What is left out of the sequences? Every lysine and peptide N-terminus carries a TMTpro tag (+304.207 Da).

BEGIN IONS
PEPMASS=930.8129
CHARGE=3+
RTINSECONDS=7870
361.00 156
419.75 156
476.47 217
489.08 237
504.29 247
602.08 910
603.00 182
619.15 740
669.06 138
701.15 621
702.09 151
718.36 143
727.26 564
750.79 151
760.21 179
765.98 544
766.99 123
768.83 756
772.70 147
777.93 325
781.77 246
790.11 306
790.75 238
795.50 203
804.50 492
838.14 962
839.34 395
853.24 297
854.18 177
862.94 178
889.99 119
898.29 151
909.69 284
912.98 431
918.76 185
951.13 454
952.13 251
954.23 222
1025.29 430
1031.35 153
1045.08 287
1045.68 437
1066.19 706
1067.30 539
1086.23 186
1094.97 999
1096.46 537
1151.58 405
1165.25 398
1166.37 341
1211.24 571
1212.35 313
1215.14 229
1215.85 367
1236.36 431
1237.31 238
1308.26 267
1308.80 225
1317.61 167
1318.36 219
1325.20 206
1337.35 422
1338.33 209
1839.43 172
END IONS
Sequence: SQVFSTAADNQTAVDIHVLQGER
Assignment confidence: confident
Elemental formula: C113[13C]7H193N33[15N]2O41 | Calculated mass: 2789.4269 Da | Error: -3.6 ppm | Matched intensity: 81% | Bonds covered: 18 of 22 | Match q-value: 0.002 | Order not fixed by the main ion series: S1-F4, G21-E22
Fragment matches: 361.00 = y3 | 419.75 = y7 2+ | 489.08 = y4 | 602.08 = y5 | 603.00 = y5 isotope | 619.15 = b3 or y11 2+ | 669.06 = y12 2+ | 701.15 = y6 | 702.09 = y6 isotope | 727.26 = b11 2+ | 765.98 = b4 | 766.99 = b4 isotope | 768.83 = b12-H2O 2+ | 777.93 = b12 2+ | 781.77 = y14-NH3 2+ or y14-H2O 2+ | 790.11 = y14 2+ | 838.14 = y7 | 839.34 = y7 isotope | 853.24 = b5 | 854.18 = b5 isotope | 862.94 = b14 2+ | 909.69 = y17-H2O 2+ | 918.76 = y17 2+ | 951.13 = y8 | 952.13 = y8 isotope | 954.23 = b6 | 1025.29 = b7 | 1045.68 = b17 2+ | 1066.19 = y9 | 1067.30 = y9 isotope | 1094.97 = b18 2+ | 1096.46 = b8 | 1151.58 = b19 2+ | 1165.25 = y10 | 1166.37 = y10 isotope | 1211.24 = b9 | 1212.35 = b9 isotope | 1215.85 = b20 2+ | 1236.36 = y11 | 1237.31 = y11 isotope | 1308.80 = b22 2+ | 1325.20 = b10 | 1337.35 = y12 | 1338.33 = y12 isotope | 1839.43 = b15

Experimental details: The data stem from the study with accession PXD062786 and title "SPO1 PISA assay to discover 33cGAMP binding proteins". Sample species: Bacillus phage SPO1. Digest: trypsin. Note that the data were acquired on Orbitrap Eclipse with CID fragmentation. Fragment masses are of low resolution, good to about 0.5 m/z.